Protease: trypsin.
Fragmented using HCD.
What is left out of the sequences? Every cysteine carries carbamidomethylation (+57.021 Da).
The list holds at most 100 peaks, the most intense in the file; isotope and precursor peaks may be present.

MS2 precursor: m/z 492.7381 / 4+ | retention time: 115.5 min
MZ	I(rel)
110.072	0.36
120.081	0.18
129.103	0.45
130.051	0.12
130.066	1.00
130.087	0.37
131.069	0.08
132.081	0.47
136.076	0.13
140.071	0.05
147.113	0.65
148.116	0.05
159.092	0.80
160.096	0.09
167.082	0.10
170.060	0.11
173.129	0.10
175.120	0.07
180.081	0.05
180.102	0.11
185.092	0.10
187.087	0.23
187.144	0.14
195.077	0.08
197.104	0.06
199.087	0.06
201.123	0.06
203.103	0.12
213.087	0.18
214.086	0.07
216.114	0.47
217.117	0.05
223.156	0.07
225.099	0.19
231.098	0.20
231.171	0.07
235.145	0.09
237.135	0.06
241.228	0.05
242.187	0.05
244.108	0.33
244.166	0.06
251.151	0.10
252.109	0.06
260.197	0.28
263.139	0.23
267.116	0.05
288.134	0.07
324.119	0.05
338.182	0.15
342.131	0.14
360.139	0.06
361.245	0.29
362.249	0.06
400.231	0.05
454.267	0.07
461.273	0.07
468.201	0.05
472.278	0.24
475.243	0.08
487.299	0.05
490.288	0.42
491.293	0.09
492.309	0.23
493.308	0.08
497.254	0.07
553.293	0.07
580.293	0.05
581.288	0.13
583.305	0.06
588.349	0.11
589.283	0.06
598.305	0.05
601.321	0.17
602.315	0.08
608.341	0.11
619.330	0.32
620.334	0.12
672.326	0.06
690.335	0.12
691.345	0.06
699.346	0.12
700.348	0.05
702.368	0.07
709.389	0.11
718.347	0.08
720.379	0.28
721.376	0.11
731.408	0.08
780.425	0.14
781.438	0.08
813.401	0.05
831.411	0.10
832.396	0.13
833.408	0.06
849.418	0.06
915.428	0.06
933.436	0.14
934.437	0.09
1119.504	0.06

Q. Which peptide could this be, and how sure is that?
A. GWSHIHNTWETEETLK [very high]

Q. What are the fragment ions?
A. imm(W) = 159.092; y1 = 147.113; a2 = 216.114; y1-H2O = 129.103; y4 = 490.288; y1-NH3 = 130.087; imm(H) = 110.072; b2 = 244.108; y5 = 619.330; y3 = 361.245; y2 = 260.197; y6 = 720.379; y4-H2O = 472.278; ET internal = 231.098; SH internal = 225.099; ET-H2O internal = 213.087; y5-H2O = 601.321; SHI internal = 338.182; b8 = 933.436; ETE-H2O internal = 342.131; b5 = 581.288; ET-CO internal = 203.103; y5 M+1 = 620.334; y6 M+1 = 721.376; y7-H2O = 831.411; HI internal = 251.151; imm(W) M+1 = 160.096; b8 M+1 = 934.437; y4 M+1 = 491.293; SHIH internal = 475.243; b6 = 718.347; y6-H2O = 702.368; a5 = 553.293; TW internal = 288.134; HI-CO internal = 223.156; ETE internal = 360.139; y4-NH3(2+) = 237.135; y3 M+1 = 362.249; y7 = 849.418; b8-H2O = 915.428; b9 = 1119.504; HN internal = 252.109; SH-CO internal = 197.104; y2-H2O = 242.187; b4 = 468.201; y1 M+1 = 148.116; a2 M+1 = 217.117

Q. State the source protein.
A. Chromodomain-helicase-DNA-binding protein 1 (CHD1, O14646), residues 324 to 339.

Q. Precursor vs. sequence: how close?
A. That is an error of +3.0 ppm, since the calculated m/z is 492.7366.

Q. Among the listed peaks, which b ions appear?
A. b2, b4, b5, b6, b8 and b9.